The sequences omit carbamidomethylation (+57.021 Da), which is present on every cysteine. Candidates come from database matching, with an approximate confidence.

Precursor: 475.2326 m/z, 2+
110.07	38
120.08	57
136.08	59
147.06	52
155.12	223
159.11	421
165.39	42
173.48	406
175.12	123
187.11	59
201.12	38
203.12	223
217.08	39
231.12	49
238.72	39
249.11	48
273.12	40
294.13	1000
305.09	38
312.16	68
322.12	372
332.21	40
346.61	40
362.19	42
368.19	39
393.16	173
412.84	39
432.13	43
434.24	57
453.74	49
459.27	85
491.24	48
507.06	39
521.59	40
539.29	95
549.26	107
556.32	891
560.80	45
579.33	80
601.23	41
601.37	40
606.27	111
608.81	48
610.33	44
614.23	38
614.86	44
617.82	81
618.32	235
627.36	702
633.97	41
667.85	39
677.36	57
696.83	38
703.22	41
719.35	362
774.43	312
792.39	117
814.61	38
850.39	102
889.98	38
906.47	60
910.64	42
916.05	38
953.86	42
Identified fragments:
- 719.35: y6
- 203.12: a2
- 175.12: y1
- 606.27: y5
- 850.39: y7
- 231.12: b2
- 491.24: y4
Best hit: VMLDNMAR
Chance of being right: 90%
Other candidates: none in contention
Calculated mass: 948.4521 Da | Error: -1.5 ppm | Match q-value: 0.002 | Source protein: Nicotinate-nucleotide pyrophosphorylase [carboxylating] (CHLRE_02g141200v5, A8J0N3) | Protein's organism: Chlamydomonas reinhardtii | Precursor neutral mass: 948.451 Da | Order not shown by the fragments: N5-A7
Likely also present: SVDTLLDKDSATR (3+, m/z 474.25): b2 187.11, y4 434.24, y5 549.26, y6 677.36, y7 792.39

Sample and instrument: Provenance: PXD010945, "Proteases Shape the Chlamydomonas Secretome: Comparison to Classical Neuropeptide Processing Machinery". The sample material stems from Chlamydomonas reinhardtii. Sample conditions: material: soluble secretome of mating gametes; extract: SDS-PAGE gel slice, tryptic digest. Digested with trypsin. Instrument used: Orbitrap Fusion. Fragmentation used: HCD.